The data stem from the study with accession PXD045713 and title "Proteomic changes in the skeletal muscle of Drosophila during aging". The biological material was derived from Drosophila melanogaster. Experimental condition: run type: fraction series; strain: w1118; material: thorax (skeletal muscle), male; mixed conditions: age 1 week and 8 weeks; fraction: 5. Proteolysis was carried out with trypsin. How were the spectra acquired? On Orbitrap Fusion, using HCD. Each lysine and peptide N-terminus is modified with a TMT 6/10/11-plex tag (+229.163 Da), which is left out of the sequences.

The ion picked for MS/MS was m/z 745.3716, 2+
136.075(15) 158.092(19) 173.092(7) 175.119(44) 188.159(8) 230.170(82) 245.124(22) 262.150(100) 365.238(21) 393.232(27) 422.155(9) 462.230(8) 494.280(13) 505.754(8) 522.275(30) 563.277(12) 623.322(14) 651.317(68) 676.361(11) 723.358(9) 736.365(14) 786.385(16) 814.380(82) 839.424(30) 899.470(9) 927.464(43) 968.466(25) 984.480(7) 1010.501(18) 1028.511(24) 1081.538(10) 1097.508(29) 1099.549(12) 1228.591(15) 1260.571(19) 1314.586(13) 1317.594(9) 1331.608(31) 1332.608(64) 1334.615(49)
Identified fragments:
ion	m/z
y1 +R	175.119
y2 +S	262.150
y4 +AE	462.230
y5 +T	563.277
y6 +L	676.361
y7 +Y	839.424
y8 +E	968.466
y9 +E	1097.508
b1 +Y	393.232
b2 +E	522.275
b3 +E	651.317
b4 +Y	814.380
b5 +L	927.464
b6 +T	1028.511
b7 +A	1099.549
b8 +E	1228.591
y1-NH3	158.092
y2-NH3	245.124
b6-H2O	1010.501
b7-H2O	1081.538
a1	365.238
a2	494.280
a3	623.322
a4	786.385
a5	899.470
precursor-H2O^2	736.365
internal-TA	173.092
internal-EEY	422.155
imm. Y	136.075
tag ion	230.170
Call: YEEYLTAESR - near certain, 99%
Share of listed intensity explained: 79%
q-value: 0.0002
From protein: Protein peanut (pnut, P40797)
Location: 231-240
Measured neutral mass: 1488.729 Da
Stretches of unproven order: none